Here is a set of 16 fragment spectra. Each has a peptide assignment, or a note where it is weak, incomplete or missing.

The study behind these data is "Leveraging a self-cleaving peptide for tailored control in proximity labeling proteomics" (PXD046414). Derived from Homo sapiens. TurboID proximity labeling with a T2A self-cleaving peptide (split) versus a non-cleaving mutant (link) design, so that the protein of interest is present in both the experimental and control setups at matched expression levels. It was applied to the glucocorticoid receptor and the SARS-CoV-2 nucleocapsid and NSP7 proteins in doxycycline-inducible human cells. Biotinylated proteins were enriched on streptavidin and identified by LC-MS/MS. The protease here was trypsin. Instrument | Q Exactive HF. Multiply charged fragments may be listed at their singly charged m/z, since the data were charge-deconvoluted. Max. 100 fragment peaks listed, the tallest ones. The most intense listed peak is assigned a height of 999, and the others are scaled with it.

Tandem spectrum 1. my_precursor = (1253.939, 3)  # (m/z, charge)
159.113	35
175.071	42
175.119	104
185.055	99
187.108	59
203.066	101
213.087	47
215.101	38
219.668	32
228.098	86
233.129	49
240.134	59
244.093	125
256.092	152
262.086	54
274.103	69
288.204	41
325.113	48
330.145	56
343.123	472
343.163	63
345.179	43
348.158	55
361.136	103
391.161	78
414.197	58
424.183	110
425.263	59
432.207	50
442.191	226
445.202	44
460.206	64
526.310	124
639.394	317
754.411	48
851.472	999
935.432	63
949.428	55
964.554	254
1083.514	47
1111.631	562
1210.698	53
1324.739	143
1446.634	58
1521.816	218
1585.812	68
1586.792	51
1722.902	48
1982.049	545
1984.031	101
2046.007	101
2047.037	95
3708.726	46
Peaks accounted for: 175.119 y1 +R; 288.204 y2 +L; 425.263 y3 +H; 526.310 y4 +T; 639.394 y5 +I; 754.411 y6 +D; 851.472 y7 +P; 964.554 y8 +L; 1111.631 y9 +F; 1210.698 y10 +V; 1324.739 y11 +N; 1586.792 y13 +N(deam)M(ox); 2047.037 y17; 203.066 b2 +DS; 274.103 b3 +A; 361.136 b4 +S; 460.206 b5 +V; 949.428 b9; 185.055 b2-18; 256.092 b3-18; 343.123 b4-18; 442.191 b5-18; 175.071 a2; 432.207 a5; 159.113 internal SV-28; 187.108 internal SV; 213.087 internal PD; 215.101 internal VD; 244.093 internal DQ; 262.086 internal M(ox)N; 330.145 internal PYS-18; 343.163 internal VDQ; 345.179 internal SASV; 348.158 internal PYS; 391.161 internal DQF
Rank 1: DSASVVDQFFTDTEGLPYSIN(deam)M(ox)NVFLPDITHLR at M+1
Posterior probability: 65%
Competing matches: DSASVVDQFFTDTEGLPYSINM(ox)NVFLPDITHLR at M+2 - 20%
A deamidated peptide is hard to tell from a heavier isotope of the unmodified one.
Observed mass: 3758.795 Da (M+1 peak)

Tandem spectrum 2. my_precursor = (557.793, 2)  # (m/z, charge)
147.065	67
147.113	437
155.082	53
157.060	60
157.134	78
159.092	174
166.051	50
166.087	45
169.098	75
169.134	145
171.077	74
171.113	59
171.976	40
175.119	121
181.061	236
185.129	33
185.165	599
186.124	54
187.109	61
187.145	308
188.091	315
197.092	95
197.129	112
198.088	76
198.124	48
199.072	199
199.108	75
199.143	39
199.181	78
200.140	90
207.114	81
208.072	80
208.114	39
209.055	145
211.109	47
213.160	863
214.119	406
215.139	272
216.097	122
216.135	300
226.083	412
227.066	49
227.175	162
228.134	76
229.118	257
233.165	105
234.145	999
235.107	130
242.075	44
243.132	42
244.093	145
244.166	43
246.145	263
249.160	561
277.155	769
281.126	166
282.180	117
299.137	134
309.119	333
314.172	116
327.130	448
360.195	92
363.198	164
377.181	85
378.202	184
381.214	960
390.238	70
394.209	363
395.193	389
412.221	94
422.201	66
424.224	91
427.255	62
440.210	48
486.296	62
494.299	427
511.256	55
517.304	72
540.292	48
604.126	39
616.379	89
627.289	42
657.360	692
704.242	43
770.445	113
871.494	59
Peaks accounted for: 147.113 y1 +K; 234.145 y2 +S; 381.214 y3 +F; 494.299 y4 +L; 657.360 y5 +Y; 770.445 y6 +I; 871.494 y7 +T; 244.093 b2 +EN; 216.135 y2-18; 226.083 b2-18; 227.066 b2-17; 327.130 b3-18; 440.210 b4-18; 216.097 a2; 360.195 internal TIY-18; 378.202 internal TIY; 390.238 internal IYL; 424.224 internal YLF; 511.256 internal YLFS
Rank 1: ENTIYLFSK
Posterior probability: 99%
Elemental formula: C52H79N11O16 | Explained intensity: 36% | Observed mass: 1113.571 Da | Order not fixed by the main ion series: E1-N2

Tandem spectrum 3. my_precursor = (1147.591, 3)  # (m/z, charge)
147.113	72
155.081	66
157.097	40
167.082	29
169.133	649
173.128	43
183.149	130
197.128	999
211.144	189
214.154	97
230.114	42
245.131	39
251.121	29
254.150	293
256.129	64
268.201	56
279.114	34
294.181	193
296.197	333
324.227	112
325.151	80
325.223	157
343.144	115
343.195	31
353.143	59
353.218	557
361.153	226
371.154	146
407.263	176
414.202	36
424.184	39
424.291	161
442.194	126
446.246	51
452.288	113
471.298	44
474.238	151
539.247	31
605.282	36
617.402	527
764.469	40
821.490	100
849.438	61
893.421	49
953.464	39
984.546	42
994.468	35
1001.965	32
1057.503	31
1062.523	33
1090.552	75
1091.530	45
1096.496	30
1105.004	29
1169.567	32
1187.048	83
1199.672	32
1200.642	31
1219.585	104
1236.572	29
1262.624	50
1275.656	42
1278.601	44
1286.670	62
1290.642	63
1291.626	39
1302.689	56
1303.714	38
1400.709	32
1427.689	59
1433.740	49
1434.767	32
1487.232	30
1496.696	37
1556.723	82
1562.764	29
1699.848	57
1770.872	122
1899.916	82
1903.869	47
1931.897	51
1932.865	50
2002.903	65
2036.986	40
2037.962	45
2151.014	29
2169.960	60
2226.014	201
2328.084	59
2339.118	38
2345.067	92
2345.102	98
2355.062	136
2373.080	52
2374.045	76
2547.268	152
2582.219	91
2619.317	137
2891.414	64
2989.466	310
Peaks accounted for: 147.113 y1 +K; 294.181 y2 +F; 407.263 y3 +I; 617.402 y5 +PI; 764.469 y6 +F; 821.490 y7 +G; 984.546 y8 +Y; 1286.670 y11 +SNT; 1433.740 y12 +F; 1562.764 y13 +E; 1699.848 y14 +H; 1770.872 y15 +A; 1899.916 y16 +E; 2036.986 y17 +H; 1169.567 y20^2 +TSL; 2619.317 y23 +API; 2989.466 y27; 157.097 b2 +GV; 254.150 b3 +P; 353.218 b4 +V; 452.288 b5 +V; 2339.118 b23-17; 325.223 a4; 424.291 a5; 256.129 internal PGT; 296.197 internal VPV; 324.227 internal PII; 371.154 internal PGTD; 442.194 internal PGTDA; 471.298 internal FPII; 539.247 internal PGTDAP
Rank 1: GVPVVPGTDAPITSLHEAHEFSNTYGFPIIFK
Posterior probability: 99%
Elemental formula: C161H238N38O46 | Explained intensity: 42% | Observed mass: 3439.751 Da | Order not fixed by the main ion series: G1-V2, P6-D9, A10-I12, T13-L15, S22-T24, P28-I29

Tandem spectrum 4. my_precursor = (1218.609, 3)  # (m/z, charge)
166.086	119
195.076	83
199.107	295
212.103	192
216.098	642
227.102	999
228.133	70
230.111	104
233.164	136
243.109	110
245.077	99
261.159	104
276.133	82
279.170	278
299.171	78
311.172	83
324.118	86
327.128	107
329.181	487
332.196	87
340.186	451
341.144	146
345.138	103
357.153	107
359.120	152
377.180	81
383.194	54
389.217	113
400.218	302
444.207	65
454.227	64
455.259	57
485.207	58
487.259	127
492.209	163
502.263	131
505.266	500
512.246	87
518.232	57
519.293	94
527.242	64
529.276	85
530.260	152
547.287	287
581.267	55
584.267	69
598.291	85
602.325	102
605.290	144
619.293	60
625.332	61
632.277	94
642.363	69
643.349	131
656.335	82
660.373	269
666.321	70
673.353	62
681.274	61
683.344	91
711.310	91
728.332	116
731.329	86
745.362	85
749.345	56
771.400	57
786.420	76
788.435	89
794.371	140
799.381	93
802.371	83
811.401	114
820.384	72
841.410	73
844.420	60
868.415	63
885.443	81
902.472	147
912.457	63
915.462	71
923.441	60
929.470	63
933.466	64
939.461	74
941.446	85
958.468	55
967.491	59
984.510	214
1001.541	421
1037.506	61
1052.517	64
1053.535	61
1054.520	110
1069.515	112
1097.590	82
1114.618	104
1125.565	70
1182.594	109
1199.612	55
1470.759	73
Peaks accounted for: 166.086 y1 +F; 279.170 y2 +L; 505.266 y4 +PE; 216.098 b2 +TN; 329.181 b3 +I; 400.218 b4 +A; 547.287 b5 +F; 660.373 b6 +L; 788.435 b7 +Q; 902.472 b8 +N; 1001.541 b9 +V; 1114.618 b10 +L; 1470.759 b13 +NNQ; 261.159 y2-18; 487.259 y4-18; 731.329 y6-17; 311.172 b3-18; 383.194 b4-17; 529.276 b5-18; 530.260 b5-17; 642.363 b6-18; 643.349 b6-17; 771.400 b7-17; 885.443 b8-17; 984.510 b9-17; 1097.590 b10-17; 519.293 a5; 212.103 internal AGT-18; 230.111 internal AGT; 299.171 internal NIA; 327.128 internal DTQ-18; 332.196 internal IAF; 340.186 internal PEL; 341.144 internal ENP; 345.138 internal DTQ; 357.153 internal NNQ; 359.120 internal DEN; 377.180 internal TQF; 389.217 internal FLQ; 444.207 internal VDTQ; 454.227 internal NPEL; 455.259 internal LQNV; 485.207 internal NNQQ; 492.209 internal DTQF; 518.232 internal NQQF
Rank 1: TNIAFLQNVLNNQQFLAGTVDTQFIDENPELF
Posterior probability: 90%
Elemental formula: C165H249N41O53 | Explained intensity: 57% | Observed mass: 3652.805 Da | Order not fixed by the main ion series: T1-N2, N11-Q13, Q14-N28, P29-E30

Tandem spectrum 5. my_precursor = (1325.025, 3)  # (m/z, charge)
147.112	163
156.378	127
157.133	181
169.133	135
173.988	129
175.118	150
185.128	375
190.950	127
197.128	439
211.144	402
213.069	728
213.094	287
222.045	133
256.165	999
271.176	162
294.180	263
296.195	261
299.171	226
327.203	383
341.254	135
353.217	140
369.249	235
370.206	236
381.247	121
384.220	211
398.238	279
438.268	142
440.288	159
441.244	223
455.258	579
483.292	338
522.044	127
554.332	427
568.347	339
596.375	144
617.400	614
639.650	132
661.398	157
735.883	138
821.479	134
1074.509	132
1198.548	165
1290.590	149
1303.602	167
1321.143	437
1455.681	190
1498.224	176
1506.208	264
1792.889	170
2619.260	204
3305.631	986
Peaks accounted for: 147.112 y1 +K; 294.180 y2 +F; 617.400 y5 +PII; 821.479 y7 +GF; 1792.889 y15; 1321.143 y23^2; 1506.208 y27^2; 185.128 b2 +AI; 256.165 b3 +A; 369.249 b4 +I; 440.288 b5 +A; 568.347 b7 +AG; 157.133 a2; 341.254 a4; 296.195 internal VPV; 299.171 internal AAGV; 327.203 internal AIAA; 353.217 internal GVPV
Rank 1: AIAIAAGVPVVPGTDAPITSLHEAHEFSNTYGFPIIFK and a sodium ion in place of a proton (+21.982 Da), position not fixed by the fragments
Posterior probability: 40%
Observed mass: 3972.053 Da

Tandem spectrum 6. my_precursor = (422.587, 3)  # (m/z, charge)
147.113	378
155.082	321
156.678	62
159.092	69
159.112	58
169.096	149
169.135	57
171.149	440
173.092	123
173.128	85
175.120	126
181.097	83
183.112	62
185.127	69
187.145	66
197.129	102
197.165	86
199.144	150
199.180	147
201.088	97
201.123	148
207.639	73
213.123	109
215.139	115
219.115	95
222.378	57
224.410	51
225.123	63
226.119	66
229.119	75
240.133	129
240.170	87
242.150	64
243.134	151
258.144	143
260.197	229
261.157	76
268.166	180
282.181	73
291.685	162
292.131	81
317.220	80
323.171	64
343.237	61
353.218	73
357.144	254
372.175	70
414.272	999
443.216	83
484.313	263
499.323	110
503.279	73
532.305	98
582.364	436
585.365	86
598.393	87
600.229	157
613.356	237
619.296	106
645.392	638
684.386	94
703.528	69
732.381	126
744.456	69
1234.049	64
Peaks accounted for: 147.113 y1 +K; 260.197 y2 +I; 317.220 y3 +G; 159.112 y3^2; 414.272 y4 +P; 207.639 y4^2; 582.364 y6 +PA; 291.685 y6^2; 484.313 b4; 613.356 b5 +E; 169.135 b3-18^2; 585.365 a5; 226.119 internal APG; 240.133 internal APA; 268.166 internal PGI; 323.171 internal PAPG; 372.175 internal IEE; 443.216 internal IEEA
Rank 1: KIIEEAPAPGIK
Posterior probability: 99%
Elemental formula: C58H100N14O17 | Explained intensity: 39% | Observed mass: 1264.739 Da | Order not fixed by the main ion series: K1-E4, P7-A8

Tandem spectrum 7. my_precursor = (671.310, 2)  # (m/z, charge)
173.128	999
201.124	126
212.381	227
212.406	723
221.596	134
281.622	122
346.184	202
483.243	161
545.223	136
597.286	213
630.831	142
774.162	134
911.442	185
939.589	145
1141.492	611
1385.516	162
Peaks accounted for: 346.184 y3 +GNR; 483.243 y4 +H; 597.286 y5 +N; 911.442 y8 +SNL; 1141.492 y10 +DD; 201.124 b2 +SI; 173.128 a2
Rank 1: SIDDSNLNHGNR
Posterior probability: 90%
Elemental formula: C52H84N20O22 | Explained intensity: 56% | Observed mass: 1340.605 Da | Order not fixed by the main ion series: S1-I2, S5-L7, G10-R12

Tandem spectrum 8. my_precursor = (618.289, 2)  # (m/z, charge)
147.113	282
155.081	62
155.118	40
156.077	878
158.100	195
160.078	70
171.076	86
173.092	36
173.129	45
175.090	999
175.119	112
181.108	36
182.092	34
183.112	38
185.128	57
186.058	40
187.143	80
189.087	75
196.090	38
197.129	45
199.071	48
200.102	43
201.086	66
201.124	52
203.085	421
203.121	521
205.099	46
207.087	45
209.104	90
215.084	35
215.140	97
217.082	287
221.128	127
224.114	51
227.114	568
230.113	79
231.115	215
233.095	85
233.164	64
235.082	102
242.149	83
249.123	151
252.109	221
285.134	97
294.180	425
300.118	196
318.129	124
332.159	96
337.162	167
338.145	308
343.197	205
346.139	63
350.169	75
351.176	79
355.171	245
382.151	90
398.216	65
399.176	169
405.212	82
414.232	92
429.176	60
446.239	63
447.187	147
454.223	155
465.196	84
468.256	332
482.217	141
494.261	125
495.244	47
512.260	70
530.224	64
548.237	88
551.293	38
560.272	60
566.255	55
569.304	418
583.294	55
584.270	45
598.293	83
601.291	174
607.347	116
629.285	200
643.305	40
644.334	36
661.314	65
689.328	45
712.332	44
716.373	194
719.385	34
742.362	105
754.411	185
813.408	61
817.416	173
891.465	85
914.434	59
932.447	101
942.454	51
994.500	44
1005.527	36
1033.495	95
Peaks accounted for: 156.077 y1 +H; 227.114 y2 +A; 355.171 y3 +Q; 468.256 y4 +L; 569.304 y5 +T; 716.373 y6 +F; 817.416 y7 +T; 932.447 y8 +D; 1033.495 y9 +T; 203.085 b2 +AM; 209.104 y2-18; 337.162 y3-18; 338.145 y3-17; 551.293 y5-18; 914.434 y8-18; 175.090 a2; 300.118 internal TDT-18; 318.129 internal TDT; 332.159 internal TFT-18; 343.197 internal TLQ; 350.169 internal TFT; 414.232 internal TLQA; 465.196 internal TDTF
Rank 1: AMTDTFTLQAH
Posterior probability: 99%
Elemental formula: C53H82N14O18S | Explained intensity: 44% | Observed mass: 1234.563 Da | Order not fixed by the main ion series: A1-M2

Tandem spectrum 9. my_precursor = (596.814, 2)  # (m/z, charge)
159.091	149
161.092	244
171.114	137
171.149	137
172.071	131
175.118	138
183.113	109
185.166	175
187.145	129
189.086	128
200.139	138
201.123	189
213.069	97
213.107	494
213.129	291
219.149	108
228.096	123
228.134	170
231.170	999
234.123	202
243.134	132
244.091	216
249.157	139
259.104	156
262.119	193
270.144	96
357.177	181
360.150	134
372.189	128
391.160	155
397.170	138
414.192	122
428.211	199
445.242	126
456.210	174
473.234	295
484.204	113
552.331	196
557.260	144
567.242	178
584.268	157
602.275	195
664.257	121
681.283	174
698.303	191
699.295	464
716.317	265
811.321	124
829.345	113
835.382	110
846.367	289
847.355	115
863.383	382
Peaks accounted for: 231.170 y2 +VL; 189.086 b2 +TS; 360.150 b4 +GN; 473.234 b5 +L; 602.275 b6 +E; 716.317 b7 +N; 863.383 b8 +F; 228.096 b3-18; 456.210 b5-17; 584.268 b6-18; 698.303 b7-18; 699.295 b7-17; 846.367 b8-17; 161.092 a2; 259.104 internal SGN; 357.177 internal NLE; 391.160 internal ENF
Rank 1: TSGNLENFVVL
Posterior probability: 99%
Elemental formula: C53H85N13O18 | Explained intensity: 44% | Observed mass: 1191.613 Da | Order not fixed by the main ion series: T1-S2, G3-N4, V10-L11

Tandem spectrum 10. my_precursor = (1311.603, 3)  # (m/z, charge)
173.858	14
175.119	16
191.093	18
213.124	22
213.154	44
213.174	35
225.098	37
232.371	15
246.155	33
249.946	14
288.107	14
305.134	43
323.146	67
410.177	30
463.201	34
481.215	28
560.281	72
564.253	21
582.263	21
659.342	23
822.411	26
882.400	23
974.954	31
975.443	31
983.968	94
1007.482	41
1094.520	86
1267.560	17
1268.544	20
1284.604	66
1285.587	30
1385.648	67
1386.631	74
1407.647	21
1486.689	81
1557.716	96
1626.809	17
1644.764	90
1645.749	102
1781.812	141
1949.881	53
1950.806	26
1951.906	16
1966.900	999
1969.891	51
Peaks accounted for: 175.119 y1 +R; 1007.482 b18^2; 1557.716 y13-18; 1644.764 y14-18; 1645.749 y14-17
Rank 1: QENSGPPENYDFPVVIVKQESDEESRPQNANYPR
Posterior probability: 40%
Competing matches: ARFLALQGDM(ox)EQALENYDICTEMLQSSTAIQVEAGA - 5%
More than one peptide fits the precursor and some of the fragments.
Observed mass: 3931.787 Da

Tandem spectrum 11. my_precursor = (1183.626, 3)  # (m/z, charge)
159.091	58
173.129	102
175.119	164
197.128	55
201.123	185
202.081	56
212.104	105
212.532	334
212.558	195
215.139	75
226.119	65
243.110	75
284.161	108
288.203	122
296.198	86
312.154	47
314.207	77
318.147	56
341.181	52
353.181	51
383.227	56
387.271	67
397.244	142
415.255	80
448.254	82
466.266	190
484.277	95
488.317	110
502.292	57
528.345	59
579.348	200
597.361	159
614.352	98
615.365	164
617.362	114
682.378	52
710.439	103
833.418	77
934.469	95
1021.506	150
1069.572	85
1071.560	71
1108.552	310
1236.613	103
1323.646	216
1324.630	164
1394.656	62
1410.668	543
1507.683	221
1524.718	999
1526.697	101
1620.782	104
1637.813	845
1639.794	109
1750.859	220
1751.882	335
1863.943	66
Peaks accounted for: 175.119 y1 +R; 288.203 y2 +L; 387.271 y3 +V; 488.317 y4 +T; 617.362 y5 +E; 934.469 y8 +TSE; 1021.506 y9 +S; 1108.552 y10 +S; 1236.613 y11 +Q; 1323.646 y12 +S; 1410.668 y13 +S; 1524.718 y14 +N; 1637.813 y15 +L; 1750.859 y16 +L; 1863.943 y17 +L; 1507.683 y14-17; 1620.782 y15-17; 173.129 internal SI-28; 197.128 internal LT-18; 201.123 internal SI; 202.081 internal NS; 215.139 internal LT; 226.119 internal PQ; 243.110 internal QN; 296.198 internal SIL-18; 314.207 internal SIL; 415.255 internal SILT
Rank 1: SRPQNANYPRSILTSLLLNSSQSSTSEETVLR
Posterior probability: 90%
Elemental formula: C149H250N46O54 | Explained intensity: 60% | Observed mass: 3547.856 Da | Order not fixed by the main ion series: S1-S15, T25-E27

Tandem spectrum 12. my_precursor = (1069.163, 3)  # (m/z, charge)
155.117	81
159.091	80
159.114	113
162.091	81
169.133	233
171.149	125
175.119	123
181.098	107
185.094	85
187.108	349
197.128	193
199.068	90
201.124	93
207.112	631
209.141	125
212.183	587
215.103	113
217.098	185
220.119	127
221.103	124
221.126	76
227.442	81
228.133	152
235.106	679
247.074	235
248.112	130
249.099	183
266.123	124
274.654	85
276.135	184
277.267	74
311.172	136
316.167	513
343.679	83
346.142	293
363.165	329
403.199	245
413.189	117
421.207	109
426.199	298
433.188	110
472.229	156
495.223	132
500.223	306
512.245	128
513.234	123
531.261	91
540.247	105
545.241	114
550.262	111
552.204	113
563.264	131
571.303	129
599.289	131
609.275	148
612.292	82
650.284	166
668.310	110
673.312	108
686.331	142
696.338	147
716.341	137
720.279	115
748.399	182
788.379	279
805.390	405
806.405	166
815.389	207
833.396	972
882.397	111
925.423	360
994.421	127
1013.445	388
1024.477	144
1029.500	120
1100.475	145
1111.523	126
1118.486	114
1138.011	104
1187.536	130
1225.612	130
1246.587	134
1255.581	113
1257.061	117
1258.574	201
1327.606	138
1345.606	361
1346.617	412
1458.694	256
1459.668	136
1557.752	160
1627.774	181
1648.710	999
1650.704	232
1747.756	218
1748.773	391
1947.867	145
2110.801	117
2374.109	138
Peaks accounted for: 1648.710 y15; 1747.756 y16 +V; 1947.867 y18 +SL; 1255.581 y23^2; 235.106 b2 +FS; 421.207 b4 +VS; 696.338 b6 +FQ; 833.396 b7 +H; 1029.500 b9 +PV; 1258.574 b11 +ND; 1345.606 b12 +S; 673.312 b12^2; 1458.694 b13 +L; 1557.752 b14 +V; 1246.587 y23-18^2; 217.098 b2-18; 316.167 b3-18; 403.199 b4-18; 550.262 b5-18; 815.389 b7-18; 563.264 b10-18^2; 1327.606 b12-18; 207.112 a2; 805.390 a7; 311.172 internal PVN; 363.165 internal SFQ; 413.189 internal FQH; 500.223 internal SFQH; 1346.617 b12 iso1; 1748.773 y16 iso1
Rank 1: FSVSFQHPVNDSLVCVVM(ox)D(-h2o)VQDSTHVSCK
Posterior probability: 10%
Competing matches: FSVSFQHPVNDSLVCVVM(ox)DVQD(-h2o)STHVSCK - 10%; FSVSFQHPVNDSLVCVVM(ox)DVQDS(-h2o)THVSCK - 5%; FSVSFQHPVNDSLVCVVM(ox)DVQDSTHVS(-h2o)CK - 5%
These differ only in where the modification sits.
Observed mass: 3204.467 Da

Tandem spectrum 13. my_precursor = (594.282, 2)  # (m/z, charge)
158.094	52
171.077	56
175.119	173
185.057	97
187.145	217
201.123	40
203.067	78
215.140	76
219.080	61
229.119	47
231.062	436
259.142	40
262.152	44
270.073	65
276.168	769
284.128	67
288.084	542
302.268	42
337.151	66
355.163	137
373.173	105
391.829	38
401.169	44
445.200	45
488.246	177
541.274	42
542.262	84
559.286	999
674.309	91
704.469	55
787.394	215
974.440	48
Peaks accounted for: 175.119 y1 +R; 276.168 y2 +T; 559.286 y5 +PAD; 674.309 y6 +D; 787.394 y7 +I; 231.062 b2 +DD; 288.084 b3 +G; 401.169 b4 +I; 158.094 y1-17; 259.142 y2-17; 445.200 y4-17; 541.274 y5-18; 542.262 y5-17; 270.073 b3-18; 203.067 a2; 373.173 a4; 201.123 internal ID-28; 229.119 internal ID
Rank 1: DDGIIDPADTR
Posterior probability: 99%
Elemental formula: C48H78N14O21 | Explained intensity: 77% | Observed mass: 1186.549 Da | Order not fixed by the main ion series: P7-D9

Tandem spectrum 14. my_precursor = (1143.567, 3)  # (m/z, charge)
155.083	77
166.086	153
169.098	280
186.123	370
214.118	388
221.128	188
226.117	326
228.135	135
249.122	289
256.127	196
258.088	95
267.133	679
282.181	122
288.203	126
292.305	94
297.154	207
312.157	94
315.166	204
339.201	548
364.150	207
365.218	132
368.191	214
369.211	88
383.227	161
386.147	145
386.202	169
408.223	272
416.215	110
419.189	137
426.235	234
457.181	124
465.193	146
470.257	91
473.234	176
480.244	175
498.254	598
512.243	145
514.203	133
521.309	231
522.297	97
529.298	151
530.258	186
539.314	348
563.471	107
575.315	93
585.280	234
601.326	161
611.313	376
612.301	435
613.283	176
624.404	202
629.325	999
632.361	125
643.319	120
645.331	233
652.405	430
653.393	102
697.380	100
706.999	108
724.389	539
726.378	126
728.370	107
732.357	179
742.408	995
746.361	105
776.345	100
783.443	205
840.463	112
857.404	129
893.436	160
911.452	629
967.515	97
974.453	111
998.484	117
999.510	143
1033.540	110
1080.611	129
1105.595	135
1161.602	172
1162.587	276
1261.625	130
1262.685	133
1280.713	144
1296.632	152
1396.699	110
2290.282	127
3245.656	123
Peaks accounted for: 214.118 b2 +NV; 315.166 b3 +T; 386.202 b4 +A; 473.234 b5 +S; 530.258 b6 +G; 629.325 b7 +V; 742.408 b8 +I; 967.515 b10 +PQ; 1080.611 b11 +I; 1280.713 b13 +SL; 297.154 b3-18; 368.191 b4-18; 512.243 b6-18; 611.313 b7-18; 612.301 b7-17; 724.389 b8-18; 186.123 a2; 601.326 a7; 228.135 internal GAV; 256.127 internal SPA; 258.088 internal GPC; 282.181 internal PAL; 339.201 internal IPQ; 364.150 internal TDF; 369.211 internal SPAL; 383.227 internal PALT; 386.147 internal PCAGG; 419.189 internal YSPA; 426.235 internal PQIS; 465.193 internal TDFT; 498.254 internal PALTD; 539.314 internal PQISL; 652.405 internal PQISLI
Rank 1: NVTASGVIPQISLIMGPCAGGAVYSPALTDFTFM
Posterior probability: 90%
Elemental formula: C154H242N36O46S3 | Explained intensity: 51% | Observed mass: 3427.679 Da | Order not fixed by the main ion series: N1-V2, P9-Q10, S12-L13, I14-M34

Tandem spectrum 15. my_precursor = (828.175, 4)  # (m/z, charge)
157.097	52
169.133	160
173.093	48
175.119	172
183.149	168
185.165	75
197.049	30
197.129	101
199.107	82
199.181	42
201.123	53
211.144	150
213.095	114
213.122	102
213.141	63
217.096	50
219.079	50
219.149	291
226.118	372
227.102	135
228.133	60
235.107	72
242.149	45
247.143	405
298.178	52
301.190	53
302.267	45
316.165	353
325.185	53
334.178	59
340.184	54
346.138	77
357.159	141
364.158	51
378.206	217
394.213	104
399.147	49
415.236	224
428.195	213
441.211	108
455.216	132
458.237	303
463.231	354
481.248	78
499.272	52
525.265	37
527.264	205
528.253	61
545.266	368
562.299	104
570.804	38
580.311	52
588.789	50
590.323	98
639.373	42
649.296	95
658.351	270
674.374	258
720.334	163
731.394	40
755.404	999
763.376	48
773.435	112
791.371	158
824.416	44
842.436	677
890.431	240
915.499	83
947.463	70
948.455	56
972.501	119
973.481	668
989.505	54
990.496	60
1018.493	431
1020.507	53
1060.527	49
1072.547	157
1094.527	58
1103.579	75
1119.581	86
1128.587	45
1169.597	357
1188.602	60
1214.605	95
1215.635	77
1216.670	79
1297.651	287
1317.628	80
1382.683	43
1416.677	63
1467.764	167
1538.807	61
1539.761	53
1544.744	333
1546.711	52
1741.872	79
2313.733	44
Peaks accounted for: 175.119 y1 +R; 458.237 y4 +PGE; 545.266 y5 +S; 658.351 y6 +L; 755.404 y7 +P; 378.206 y7^2; 842.436 y8 +S; 973.481 y9 +M; 1072.547 y10 +V; 1169.597 y11 +P; 1297.651 y13 +GA; 1467.764 y15 +AV; 1538.807 y16 +A; 247.143 b2 +FV; 394.213 b3 +F; 481.248 b4 +S; 580.311 b5 +V; 1382.683 b27^2; 441.211 y4-17; 527.264 y5-18; 824.416 y8-18; 463.231 b4-18; 562.299 b5-18; 948.455 b18-17^2; 1317.628 b26-17^2; 219.149 a2; 157.097 internal VG; 169.133 internal VP-28; 183.149 internal PL-28; 197.129 internal VP; 199.107 internal PE-28; 201.123 internal LS; 211.144 internal PL; 217.096 internal FS-18; 219.079 internal M(ox)A; 226.118 internal PQ; 227.102 internal PE; 228.133 internal AVG; 235.107 internal FS; 242.149 internal AAV; 298.178 internal SPL; 316.165 internal VFS-18; 325.185 internal VPQ; 334.178 internal VFS; 649.296 internal PEGDLH
Rank 1: FVFSVPQM(ox)AVPEGDLHAAVGAPVMSPLSPGER at M+1
Posterior probability: 85%
Elemental formula: C148H230N38O44S2 | Explained intensity: 64% | Observed mass: 3308.671 Da (M+1 peak) | Order not fixed by the main ion series: F1-V2, P6-H16, A18-V19, G20-A21, P29-E31

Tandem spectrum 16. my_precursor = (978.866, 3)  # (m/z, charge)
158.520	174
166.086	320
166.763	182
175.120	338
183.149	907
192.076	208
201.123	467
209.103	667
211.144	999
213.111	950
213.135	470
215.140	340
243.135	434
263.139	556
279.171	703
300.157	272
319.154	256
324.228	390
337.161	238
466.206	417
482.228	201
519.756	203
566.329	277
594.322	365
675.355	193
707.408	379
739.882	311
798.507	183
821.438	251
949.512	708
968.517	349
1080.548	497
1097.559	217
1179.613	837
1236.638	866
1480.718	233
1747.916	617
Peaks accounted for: 166.086 y1 +F; 279.171 y2 +L; 215.140 b2 +LT; 594.322 b5 +LEH; 707.408 b6 +L; 821.438 b7 +N; 949.512 b8 +Q; 1080.548 b9 +M; 1179.613 b10 +V; 1236.638 b11 +G; 675.355 b12^2 +I; 739.882 b13^2 +E; 566.329 a5; 300.157 internal GIE; 324.228 internal PIL; 337.161 internal HAQ; 466.206 internal HAQE
Rank 1: LTLEHLNQMVGIEYILLHAQEPILF
Posterior probability: 99%
Elemental formula: C137H216N32O37S | Explained intensity: 46% | Observed mass: 2933.576 Da | Order not fixed by the main ion series: L1-T2, L3-H5, Y14-I23